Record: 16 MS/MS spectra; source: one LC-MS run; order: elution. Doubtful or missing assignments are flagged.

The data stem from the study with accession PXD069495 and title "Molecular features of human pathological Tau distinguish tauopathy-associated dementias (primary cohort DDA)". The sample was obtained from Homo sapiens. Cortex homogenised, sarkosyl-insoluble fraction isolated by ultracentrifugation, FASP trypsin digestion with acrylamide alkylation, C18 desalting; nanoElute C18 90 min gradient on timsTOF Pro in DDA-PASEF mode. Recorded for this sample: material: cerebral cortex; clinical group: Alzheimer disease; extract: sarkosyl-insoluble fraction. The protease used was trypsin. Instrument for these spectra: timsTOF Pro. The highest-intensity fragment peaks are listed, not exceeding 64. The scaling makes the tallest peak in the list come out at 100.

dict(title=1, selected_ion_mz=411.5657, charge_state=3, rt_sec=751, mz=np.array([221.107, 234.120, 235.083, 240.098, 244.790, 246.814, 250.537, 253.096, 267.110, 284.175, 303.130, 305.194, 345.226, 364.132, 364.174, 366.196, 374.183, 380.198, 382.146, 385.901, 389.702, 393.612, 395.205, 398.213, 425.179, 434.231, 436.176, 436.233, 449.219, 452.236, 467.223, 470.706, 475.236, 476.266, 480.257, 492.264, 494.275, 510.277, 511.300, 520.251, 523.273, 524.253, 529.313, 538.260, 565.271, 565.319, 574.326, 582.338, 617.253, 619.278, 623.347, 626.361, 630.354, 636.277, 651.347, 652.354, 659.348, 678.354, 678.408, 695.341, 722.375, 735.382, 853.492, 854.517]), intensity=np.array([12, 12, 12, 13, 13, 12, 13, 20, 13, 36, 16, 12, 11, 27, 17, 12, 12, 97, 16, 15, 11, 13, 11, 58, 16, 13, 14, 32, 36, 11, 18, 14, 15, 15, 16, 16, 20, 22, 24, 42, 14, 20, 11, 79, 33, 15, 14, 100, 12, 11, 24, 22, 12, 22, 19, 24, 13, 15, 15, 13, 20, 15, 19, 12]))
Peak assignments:
y2: 284.18
y3: 398.21
y4: 511.30
y5: 582.34
y8: 853.49
b3: 380.20
b4: 467.22
b4^2: 234.12
b5: 538.26
b6: 651.35
b7: 722.38
y4-17: 494.28
y5-17: 565.32
b4-18: 449.22
b5-18: 520.25
int EH: 267.11
int EHSA: 425.18
int AINH: 436.23
Proposed sequence: LEHSALAINHK (confident, 99%)
Matched intensity: 48%
Measured neutral mass: 1231.675 Da
Termini: one end was not made by the enzyme

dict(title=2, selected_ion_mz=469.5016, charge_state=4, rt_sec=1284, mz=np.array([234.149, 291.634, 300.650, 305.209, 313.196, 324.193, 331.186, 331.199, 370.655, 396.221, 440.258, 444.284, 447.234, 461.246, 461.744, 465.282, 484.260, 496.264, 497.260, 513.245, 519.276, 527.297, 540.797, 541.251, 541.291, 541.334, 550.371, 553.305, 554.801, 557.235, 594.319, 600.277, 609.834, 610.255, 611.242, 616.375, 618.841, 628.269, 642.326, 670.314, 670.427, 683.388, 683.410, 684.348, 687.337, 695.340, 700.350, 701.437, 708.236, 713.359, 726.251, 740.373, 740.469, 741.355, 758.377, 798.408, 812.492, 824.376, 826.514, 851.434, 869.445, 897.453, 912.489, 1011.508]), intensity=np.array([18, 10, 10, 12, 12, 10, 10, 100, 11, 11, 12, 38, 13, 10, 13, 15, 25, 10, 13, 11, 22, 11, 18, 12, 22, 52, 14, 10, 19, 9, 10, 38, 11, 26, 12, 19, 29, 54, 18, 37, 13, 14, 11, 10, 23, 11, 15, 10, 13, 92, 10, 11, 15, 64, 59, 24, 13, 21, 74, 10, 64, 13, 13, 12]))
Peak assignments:
y3: 331.20
y4: 444.28
y5: 541.33
y7: 740.47
y13^2: 683.41
b6: 726.25
b6-98: 628.27
b6-18: 708.24
b7-98: 741.36
b8-98: 869.45
b10-98^2: 519.28
b12-98^2: 618.84
int PAAKP: 465.28
Proposed sequence: ADS[Phospho]RESLKPAAKPLPSK (leaning, 80%); or ADSRES[Phospho]LKPAAKPLPSK (doubtful, 5%)
Protein match: Microtubule-associated protein 1B (MAP1B, P46821)
Location: 539-555
Measured neutral mass: 1873.977 Da

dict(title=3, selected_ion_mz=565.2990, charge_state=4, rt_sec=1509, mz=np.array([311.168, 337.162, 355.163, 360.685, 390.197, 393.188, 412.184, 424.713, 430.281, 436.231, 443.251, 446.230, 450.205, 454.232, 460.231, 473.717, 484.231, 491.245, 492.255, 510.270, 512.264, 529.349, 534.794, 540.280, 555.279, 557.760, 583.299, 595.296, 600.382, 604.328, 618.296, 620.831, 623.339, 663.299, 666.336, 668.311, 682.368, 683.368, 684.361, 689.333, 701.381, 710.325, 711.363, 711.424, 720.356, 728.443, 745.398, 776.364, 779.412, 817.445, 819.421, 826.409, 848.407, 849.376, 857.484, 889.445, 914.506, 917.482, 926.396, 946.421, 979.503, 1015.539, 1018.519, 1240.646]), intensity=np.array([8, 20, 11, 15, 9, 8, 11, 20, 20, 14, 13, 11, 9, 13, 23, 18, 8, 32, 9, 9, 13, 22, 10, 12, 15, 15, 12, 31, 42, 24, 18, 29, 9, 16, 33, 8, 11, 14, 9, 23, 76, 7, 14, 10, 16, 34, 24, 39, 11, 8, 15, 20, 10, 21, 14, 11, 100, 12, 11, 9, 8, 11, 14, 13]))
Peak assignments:
y3: 390.20
y4: 491.25
y5: 604.33
y6: 701.38
y9: 1015.54
y11: 1240.65
y11^2: 620.83
b3: 337.16
b4: 436.23
b5: 583.30
b6: 711.36
b7: 848.41
b7^2: 424.71
b8^2: 460.23
b9: 1018.52
y6-18: 683.37
y6-17: 684.36
b15-17^2: 819.42
int PQE: 355.16
int PQEG: 412.18
int VPQE: 454.23
int FQHA: 484.23
int QHVF: 512.26
int PQEGK: 540.28
int PITNQ[Deamidated]: 555.28
Proposed sequence: AQHVFQHAVPQEGKPITNQ[Deamidated]K (tentative, 50%); or AQHVFQHAVPQEGKPITN[Deamidated]QK (tentative, 50%)
Protein match: Bleomycin hydrolase (BLMH, Q13867)
Location: 49-68
Measured neutral mass: 2257.167 Da

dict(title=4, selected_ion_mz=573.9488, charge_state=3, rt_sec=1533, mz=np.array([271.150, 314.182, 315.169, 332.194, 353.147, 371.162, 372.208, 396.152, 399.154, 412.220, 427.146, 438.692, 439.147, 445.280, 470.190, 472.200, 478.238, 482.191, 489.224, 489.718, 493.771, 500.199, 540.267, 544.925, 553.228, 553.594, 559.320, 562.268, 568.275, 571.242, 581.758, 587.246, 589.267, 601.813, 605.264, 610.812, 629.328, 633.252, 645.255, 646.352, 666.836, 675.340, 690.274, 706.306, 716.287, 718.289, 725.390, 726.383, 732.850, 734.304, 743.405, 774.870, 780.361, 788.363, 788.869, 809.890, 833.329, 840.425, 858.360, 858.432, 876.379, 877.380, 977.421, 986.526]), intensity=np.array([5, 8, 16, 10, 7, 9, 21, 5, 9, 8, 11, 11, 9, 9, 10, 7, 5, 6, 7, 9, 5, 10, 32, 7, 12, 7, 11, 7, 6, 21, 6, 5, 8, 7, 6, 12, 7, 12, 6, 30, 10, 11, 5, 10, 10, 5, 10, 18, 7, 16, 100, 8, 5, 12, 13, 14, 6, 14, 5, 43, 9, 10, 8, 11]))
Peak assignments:
y3: 332.19
y4: 445.28
y5: 559.32
y6: 646.35
y7: 743.41
y7^2: 372.21
y8: 858.43
y9: 986.53
y9^2: 493.77
y11^2: 610.81
y12^2: 675.34
y13^2: 732.85
y15^2: 809.89
y15^3: 540.27
b4: 371.16
b5: 500.20
b6: 571.24
b7: 734.30
b9: 977.42
b9^2: 489.22
y3-18: 314.18
y3-17: 315.17
y6-17: 629.33
y7-18: 725.39
y7-17: 726.38
y8-18: 840.43
y11-18^2: 601.81
y12-17^2: 666.84
b4-18: 353.15
b5-18: 482.19
b6-18: 553.23
b7-18: 716.29
a7: 706.31
precursor-17^3: 568.28
int AT[Dehydrated]DE: 399.15
int PSNL: 412.22
Proposed sequence: TAT[Dehydrated]DEAYKDPSNLQGK (leaning, 70%); or T[Dehydrated]ATDEAYKDPSNLQGK (doubtful, 10%); or TATD[Dehydrated]EAYKDPSNLQGK (doubtful, 10%)
Protein match: Spectrin alpha chain, non-erythrocytic 1 (SPTAN1, Q13813)
Location: 595-610
Measured neutral mass: 1718.825 Da

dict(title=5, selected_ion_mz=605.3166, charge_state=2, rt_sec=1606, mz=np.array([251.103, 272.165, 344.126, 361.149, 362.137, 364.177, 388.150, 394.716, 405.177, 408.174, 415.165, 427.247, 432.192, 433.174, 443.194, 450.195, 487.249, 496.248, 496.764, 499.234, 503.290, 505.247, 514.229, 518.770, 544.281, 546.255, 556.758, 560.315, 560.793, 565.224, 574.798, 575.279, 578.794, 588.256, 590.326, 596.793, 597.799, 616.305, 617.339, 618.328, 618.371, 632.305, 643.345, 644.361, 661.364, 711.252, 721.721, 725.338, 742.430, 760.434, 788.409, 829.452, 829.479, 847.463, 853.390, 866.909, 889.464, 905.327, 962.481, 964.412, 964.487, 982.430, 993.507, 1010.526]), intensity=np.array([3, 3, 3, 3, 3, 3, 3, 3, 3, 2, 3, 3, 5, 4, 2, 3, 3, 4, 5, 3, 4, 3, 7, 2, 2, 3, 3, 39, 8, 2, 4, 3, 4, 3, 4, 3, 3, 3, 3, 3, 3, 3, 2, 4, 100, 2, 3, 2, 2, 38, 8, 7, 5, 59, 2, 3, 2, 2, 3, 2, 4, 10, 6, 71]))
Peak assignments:
y5: 503.29
y6: 560.32
y7: 661.36
y8: 760.43
y9: 847.46
y10: 1010.53
b4: 450.20
b10: 964.49
y7-18: 643.35
y8-18: 742.43
y9-18: 829.45
y10-17: 993.51
y10-18^2: 496.76
y11-18^2: 560.79
b4-18: 432.19
b4-17: 433.17
b6-18: 632.31
precursor-17^2: 596.79
int YS: 251.10
Proposed sequence: AQYSVTGSAVAR (confident, 99%)
Matched intensity: 72%
Protein match: Clathrin coat assembly protein AP180 (SNAP91, O60641)
Location: 13-24
Measured neutral mass: 1208.619 Da
Termini: one end was not made by the enzyme

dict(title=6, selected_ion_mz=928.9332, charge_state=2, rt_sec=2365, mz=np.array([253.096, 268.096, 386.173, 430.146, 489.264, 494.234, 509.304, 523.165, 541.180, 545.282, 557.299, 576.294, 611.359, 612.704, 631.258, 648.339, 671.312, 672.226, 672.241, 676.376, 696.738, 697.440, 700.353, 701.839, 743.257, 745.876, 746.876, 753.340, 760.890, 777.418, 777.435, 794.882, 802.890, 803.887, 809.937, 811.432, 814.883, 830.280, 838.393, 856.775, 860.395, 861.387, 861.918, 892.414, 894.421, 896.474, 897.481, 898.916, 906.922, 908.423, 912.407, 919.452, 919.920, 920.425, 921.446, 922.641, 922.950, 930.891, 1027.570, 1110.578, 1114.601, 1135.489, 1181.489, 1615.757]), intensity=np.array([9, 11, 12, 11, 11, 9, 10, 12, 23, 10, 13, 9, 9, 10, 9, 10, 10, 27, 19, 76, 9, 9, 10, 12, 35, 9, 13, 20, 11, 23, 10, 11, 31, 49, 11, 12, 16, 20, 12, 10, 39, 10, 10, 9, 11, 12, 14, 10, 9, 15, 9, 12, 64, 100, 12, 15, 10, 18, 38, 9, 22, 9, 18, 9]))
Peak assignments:
y6: 676.38
y7: 777.42
y9: 1027.57
y10: 1114.60
y13^2: 745.88
y14^2: 802.89
y15^2: 860.40
b2: 253.10
b4: 541.18
b5: 672.23
b6: 743.26
b7: 830.28
b10: 1181.49
b4-18: 523.17
b11-17^2: 631.26
precursor-18^2: 919.92
precursor-17^2: 920.43
Proposed sequence: HN[Deamidated]NC[Propionamide]MASHLTPAVYAR (confident, 98%)
Matched intensity: 49%
Protein match: Creatine kinase U-type, mitochondrial (CKMT1A, P12532)
Location: 59-74
Measured neutral mass: 1855.852 Da

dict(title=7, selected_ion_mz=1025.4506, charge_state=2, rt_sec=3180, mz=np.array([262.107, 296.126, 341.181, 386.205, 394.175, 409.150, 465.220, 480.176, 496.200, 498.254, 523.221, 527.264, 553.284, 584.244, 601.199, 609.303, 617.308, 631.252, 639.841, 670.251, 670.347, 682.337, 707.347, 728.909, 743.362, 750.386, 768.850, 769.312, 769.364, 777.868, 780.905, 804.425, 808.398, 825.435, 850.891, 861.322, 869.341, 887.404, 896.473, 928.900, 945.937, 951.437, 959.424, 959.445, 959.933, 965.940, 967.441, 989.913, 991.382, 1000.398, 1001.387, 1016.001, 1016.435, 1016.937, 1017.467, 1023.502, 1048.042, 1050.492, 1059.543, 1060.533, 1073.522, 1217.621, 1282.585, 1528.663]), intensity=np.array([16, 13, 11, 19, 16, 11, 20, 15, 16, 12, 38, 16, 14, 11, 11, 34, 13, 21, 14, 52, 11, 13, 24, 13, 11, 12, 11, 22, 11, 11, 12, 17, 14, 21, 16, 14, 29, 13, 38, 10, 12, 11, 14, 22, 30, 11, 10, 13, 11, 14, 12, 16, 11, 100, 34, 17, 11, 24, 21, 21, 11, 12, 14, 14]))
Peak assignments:
y4: 523.22
y6: 707.35
y7: 808.40
y10: 1050.49
y12: 1282.59
b3: 394.18
b4: 465.22
b7: 869.34
b8: 1000.40
precursor-18^2: 1016.44
precursor-17^2: 1016.94
Proposed sequence: [Formyl]-HLDAC[Propionamide]ETMGNATAIC[Propionamide]SDK (tentative, 40%)
Measured neutral mass: 2048.887 Da

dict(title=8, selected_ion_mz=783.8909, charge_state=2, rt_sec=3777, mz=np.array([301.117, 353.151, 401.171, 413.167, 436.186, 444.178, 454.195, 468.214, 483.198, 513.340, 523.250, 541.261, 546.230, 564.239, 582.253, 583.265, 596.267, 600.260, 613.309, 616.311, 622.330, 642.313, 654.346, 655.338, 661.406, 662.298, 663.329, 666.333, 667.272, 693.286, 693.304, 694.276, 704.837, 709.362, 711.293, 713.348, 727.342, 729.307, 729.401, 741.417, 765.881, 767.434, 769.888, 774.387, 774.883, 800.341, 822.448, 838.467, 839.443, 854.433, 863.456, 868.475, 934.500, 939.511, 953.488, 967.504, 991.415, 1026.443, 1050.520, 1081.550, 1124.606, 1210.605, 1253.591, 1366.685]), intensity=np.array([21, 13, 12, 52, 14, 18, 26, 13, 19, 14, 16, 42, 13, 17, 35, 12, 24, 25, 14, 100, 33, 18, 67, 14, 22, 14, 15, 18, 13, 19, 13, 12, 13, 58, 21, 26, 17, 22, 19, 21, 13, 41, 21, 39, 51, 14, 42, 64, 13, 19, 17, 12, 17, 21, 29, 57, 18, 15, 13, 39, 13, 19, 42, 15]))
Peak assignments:
y5: 622.33
y6: 709.36
y7: 822.45
y8: 953.49
y9: 1081.55
y11: 1253.59
y12: 1366.69
b5-17: 468.21
b6-17: 596.27
precursor-18^2: 774.39
precursor-17^2: 774.88
int GDQ: 301.12
Proposed sequence: QAIGDQMLSYNLGR with an M+1 precursor (leaning, 80%); or Q[Deamidated]AIGDQMLSYNLGR (doubtful, 15%)
Protein match: E3 ubiquitin-protein ligase HECW2 (HECW2, Q9P2P5)
Location: 292-305
Measured neutral mass: 1565.767 Da (M+1 peak)

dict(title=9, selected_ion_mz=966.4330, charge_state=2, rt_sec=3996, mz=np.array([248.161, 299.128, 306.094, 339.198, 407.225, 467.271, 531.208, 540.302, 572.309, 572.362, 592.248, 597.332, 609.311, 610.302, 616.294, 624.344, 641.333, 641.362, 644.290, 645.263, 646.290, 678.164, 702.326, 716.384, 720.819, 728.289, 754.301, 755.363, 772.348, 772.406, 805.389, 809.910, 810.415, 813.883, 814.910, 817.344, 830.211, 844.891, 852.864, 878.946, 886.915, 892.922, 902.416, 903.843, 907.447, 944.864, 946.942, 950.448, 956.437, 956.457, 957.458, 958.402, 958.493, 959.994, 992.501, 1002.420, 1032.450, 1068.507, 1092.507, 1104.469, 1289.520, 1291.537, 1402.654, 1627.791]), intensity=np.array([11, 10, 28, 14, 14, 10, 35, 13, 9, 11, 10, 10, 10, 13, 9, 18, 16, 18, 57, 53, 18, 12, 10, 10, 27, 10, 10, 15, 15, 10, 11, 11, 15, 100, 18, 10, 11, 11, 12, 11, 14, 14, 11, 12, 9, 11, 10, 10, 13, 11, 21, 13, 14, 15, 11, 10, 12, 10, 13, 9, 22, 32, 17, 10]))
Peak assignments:
y9: 1032.45
y14^2: 813.88
b2: 306.09
b4: 531.21
b5: 644.29
b6: 772.35
a5: 616.29
Proposed sequence: MC[Propionamide]PQLQQYEMHGPEGL (leaning, 80%)
Measured neutral mass: 1930.851 Da

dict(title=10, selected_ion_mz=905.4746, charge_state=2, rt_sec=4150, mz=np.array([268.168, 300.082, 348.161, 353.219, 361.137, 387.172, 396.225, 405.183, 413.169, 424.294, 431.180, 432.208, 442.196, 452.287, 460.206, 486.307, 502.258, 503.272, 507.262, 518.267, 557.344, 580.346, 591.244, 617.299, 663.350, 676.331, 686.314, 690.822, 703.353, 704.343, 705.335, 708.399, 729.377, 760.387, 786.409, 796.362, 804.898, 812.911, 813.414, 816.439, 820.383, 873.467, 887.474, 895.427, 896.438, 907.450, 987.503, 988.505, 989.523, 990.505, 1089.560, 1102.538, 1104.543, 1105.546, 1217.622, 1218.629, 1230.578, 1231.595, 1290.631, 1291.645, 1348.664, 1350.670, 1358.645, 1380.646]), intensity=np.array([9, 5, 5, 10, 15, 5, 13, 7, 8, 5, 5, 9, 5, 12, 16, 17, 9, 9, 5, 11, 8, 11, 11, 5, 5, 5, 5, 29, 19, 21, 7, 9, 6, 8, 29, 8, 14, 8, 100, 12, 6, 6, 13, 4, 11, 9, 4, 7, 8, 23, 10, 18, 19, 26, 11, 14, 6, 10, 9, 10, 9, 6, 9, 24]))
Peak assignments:
y6: 760.39
y7: 873.47
y8: 988.51
y9: 1102.54
y10: 1230.58
y11: 1358.65
y12^2: 729.38
y14^2: 813.41
b4: 353.22
b5: 452.29
b6: 580.35
b7: 708.40
y14-17^2: 804.90
a5: 424.29
int PAV: 268.17
int PAVQ: 396.23
Proposed sequence: ALPAVQQNN[Deamidated]LDEDLIR (tentative, 50%); or ALPAVQQN[Deamidated]NLDEDLIR (tentative, 45%)
Protein match: Ubiquitin-like modifier-activating enzyme 1 (UBA1, P22314)
Location: 369-384
Measured neutral mass: 1808.935 Da

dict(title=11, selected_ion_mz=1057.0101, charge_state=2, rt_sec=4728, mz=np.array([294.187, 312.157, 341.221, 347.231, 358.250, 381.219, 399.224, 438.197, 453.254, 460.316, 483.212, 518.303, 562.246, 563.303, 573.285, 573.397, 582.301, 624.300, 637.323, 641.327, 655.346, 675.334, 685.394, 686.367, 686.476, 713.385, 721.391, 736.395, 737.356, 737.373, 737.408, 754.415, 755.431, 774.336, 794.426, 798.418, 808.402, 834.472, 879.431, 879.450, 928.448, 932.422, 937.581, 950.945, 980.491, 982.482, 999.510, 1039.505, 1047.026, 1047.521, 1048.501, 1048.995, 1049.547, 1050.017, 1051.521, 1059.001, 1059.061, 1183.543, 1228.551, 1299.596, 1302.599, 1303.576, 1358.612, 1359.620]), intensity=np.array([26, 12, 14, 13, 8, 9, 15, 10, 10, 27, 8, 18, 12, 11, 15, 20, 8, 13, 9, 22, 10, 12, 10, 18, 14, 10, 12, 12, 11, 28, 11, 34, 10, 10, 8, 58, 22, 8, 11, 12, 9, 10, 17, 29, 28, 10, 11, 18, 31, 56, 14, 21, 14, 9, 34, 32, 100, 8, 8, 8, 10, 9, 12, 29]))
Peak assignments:
y2: 294.19
y6: 798.42
y11: 1358.61
b3: 341.22
b6: 641.33
b7: 754.42
y8-18: 980.49
b6-17: 624.30
b7-18: 736.40
b7-17: 737.37
precursor-18^2: 1047.52
y11 13C: 1359.62
Proposed sequence: VLQQGDIGEC[Propionamide]AEPYMIFK with an M+1 precursor (leaning, 70%)
Measured neutral mass: 2112.006 Da (M+1 peak)

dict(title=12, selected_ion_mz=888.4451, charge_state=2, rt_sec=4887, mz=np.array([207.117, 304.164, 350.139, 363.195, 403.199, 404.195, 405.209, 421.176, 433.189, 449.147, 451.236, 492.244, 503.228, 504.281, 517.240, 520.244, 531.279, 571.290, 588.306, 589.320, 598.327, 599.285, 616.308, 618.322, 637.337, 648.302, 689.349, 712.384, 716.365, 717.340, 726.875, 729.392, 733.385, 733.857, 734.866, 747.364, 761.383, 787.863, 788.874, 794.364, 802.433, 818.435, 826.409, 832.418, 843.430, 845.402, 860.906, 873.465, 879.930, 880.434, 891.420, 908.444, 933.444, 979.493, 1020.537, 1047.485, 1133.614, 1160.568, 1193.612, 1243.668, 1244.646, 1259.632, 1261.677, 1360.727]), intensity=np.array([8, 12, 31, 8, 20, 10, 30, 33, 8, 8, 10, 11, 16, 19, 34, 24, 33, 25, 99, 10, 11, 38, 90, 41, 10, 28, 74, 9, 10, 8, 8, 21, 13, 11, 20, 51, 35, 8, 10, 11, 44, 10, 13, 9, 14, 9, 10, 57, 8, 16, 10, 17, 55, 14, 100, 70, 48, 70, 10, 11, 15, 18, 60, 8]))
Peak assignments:
y2: 304.16
y3: 405.21
y4: 504.28
y5: 618.32
y6: 747.36
y7: 933.44
y8: 1047.49
y9: 1160.57
y10: 1259.63
b3: 403.20
b4: 517.24
b5: 616.31
b6: 729.39
b7: 843.43
y12-17^2: 787.86
b5-17: 599.29
b7-17: 826.41
precursor-17^2: 879.93
precursor-17^2 13C: 880.43
Proposed sequence: AIW[Dioxidation]NVINWENVTER (fairly confident, 85%)
Matched intensity: 38%
Protein match: Superoxide dismutase [Mn], mitochondrial (SOD2, P04179)
Location: 203-216
Measured neutral mass: 1774.876 Da

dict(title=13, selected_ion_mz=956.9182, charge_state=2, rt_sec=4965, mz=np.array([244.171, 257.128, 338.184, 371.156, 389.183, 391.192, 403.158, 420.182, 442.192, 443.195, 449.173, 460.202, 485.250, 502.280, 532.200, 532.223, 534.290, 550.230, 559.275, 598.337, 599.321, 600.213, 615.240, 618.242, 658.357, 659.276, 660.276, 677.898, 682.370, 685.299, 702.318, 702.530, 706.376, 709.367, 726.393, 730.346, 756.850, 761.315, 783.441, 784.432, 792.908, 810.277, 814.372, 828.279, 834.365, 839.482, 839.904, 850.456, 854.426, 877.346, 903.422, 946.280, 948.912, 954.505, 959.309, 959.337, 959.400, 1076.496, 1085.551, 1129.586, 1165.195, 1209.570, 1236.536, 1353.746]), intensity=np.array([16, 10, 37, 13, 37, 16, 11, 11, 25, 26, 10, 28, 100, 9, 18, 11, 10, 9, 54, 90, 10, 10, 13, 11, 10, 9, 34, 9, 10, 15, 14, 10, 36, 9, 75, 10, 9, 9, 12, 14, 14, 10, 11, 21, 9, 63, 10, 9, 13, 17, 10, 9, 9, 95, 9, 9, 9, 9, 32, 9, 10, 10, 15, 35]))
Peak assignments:
y2: 338.18
y3: 485.25
y4: 598.34
y5: 726.39
y6: 839.48
y7: 954.51
y8: 1085.55
y9: 1236.54
b2: 257.13
b3: 420.18
b6: 828.28
b7: 959.34
y5-17: 709.37
b3-17: 403.16
b4-17: 532.20
b5-18: 659.28
b6-18: 810.28
Proposed sequence: QQYEQC[Trioxidation]MDLQLFYR (fairly confident, 90%)
Matched intensity: 47%
Protein match: Spectrin alpha chain, non-erythrocytic 1 (SPTAN1, Q13813)
Location: 461-474
Measured neutral mass: 1911.822 Da

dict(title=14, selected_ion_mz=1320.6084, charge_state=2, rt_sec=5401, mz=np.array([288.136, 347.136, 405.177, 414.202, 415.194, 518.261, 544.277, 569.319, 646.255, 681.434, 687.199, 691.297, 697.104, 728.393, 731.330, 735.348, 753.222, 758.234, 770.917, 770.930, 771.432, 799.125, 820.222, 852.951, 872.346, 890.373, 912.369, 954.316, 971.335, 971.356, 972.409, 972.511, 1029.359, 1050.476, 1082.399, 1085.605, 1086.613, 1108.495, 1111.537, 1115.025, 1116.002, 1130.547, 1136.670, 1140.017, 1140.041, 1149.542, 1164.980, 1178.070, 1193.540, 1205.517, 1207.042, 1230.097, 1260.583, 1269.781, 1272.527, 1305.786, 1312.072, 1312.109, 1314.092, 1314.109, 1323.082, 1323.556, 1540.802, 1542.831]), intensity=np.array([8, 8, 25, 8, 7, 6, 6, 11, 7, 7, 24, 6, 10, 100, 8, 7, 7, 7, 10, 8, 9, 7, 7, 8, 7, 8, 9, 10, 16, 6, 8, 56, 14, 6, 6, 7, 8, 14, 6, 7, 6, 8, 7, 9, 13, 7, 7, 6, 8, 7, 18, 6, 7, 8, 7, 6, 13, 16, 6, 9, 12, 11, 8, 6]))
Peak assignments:
y3: 405.18
y4: 518.26
y6: 728.39
y8: 972.51
y9: 1085.61
y13^2: 770.92
y19^2: 1149.54
b4: 414.20
b6: 691.30
b8: 971.34
b8-17: 954.32
precursor-17^2: 1312.11
y9 13C: 1086.61
Proposed sequence: DINAYNC[Trioxidation]EEPTEKLPFPIIDDR (tentative, 40%)
Measured neutral mass: 2639.202 Da

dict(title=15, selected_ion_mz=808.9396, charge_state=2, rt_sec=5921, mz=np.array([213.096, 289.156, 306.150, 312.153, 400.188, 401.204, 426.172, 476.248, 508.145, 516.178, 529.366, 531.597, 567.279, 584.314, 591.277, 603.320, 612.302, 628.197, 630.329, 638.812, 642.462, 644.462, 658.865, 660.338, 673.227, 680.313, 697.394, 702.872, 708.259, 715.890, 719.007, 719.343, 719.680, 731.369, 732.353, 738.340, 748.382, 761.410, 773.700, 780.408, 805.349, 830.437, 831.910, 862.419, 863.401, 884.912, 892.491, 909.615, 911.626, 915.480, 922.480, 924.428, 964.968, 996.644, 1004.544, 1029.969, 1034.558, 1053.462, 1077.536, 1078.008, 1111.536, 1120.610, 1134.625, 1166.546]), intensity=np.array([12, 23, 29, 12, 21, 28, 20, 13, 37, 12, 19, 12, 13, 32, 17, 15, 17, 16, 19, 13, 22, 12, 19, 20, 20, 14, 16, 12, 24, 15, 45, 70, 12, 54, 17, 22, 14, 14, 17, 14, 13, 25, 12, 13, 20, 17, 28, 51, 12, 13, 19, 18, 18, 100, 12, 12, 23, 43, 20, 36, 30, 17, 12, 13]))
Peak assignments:
y5: 529.37
y6: 642.46
y9: 909.62
y10: 996.64
b5: 508.15
b7: 708.26
Proposed sequence: NAGNC[Trioxidation]LSPAVIVGLLK (doubtful, 35%)
Measured neutral mass: 1615.865 Da

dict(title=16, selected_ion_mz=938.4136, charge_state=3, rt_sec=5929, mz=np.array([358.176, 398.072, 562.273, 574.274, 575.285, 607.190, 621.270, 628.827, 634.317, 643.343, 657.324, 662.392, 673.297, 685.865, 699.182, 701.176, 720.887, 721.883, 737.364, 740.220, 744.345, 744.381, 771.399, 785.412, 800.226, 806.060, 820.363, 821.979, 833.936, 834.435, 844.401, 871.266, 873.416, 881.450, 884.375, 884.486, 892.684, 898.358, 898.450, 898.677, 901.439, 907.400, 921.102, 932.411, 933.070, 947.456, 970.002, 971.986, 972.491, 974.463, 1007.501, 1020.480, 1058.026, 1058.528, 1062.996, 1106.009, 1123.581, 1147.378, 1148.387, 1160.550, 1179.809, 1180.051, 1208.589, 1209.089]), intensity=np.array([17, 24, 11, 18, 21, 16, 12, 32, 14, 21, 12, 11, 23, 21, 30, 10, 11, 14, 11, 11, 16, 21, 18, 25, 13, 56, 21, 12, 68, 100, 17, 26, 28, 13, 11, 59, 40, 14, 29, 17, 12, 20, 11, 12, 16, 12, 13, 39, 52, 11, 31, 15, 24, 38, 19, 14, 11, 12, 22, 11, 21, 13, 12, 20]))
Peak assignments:
y4: 574.27
y6: 744.38
y7: 873.42
y8: 972.49
y11^2: 628.83
y13^2: 720.89
y14^2: 785.41
y15^2: 833.94
y16^2: 898.45
y17^2: 971.99
y18^2: 1007.50
y19^2: 1058.03
y22^2: 1208.59
y22^3: 806.06
y23^3: 844.40
b3: 398.07
b6: 699.18
b7: 800.23
b8: 871.27
b10: 1147.38
precursor-18^3: 932.41
int P[Oxidation]GMTAF: 621.27
y15^2 13C: 834.44
y19^2 13C: 1058.53
y22^2 13C: 1209.09
Proposed sequence: MC[Trioxidation]DP[Oxidation]GMTAFEPEALGNLVEGLDFHR (leaning, 70%); or MC[Trioxidation]DPGM[Oxidation]TAFEPEALGNLVEGLDFHR (doubtful, 15%)
Protein match: Calcium/calmodulin-dependent protein kinase type II subunit alpha (CAMK2A, Q9UQM7)
Location: 372-396
Measured neutral mass: 2812.219 Da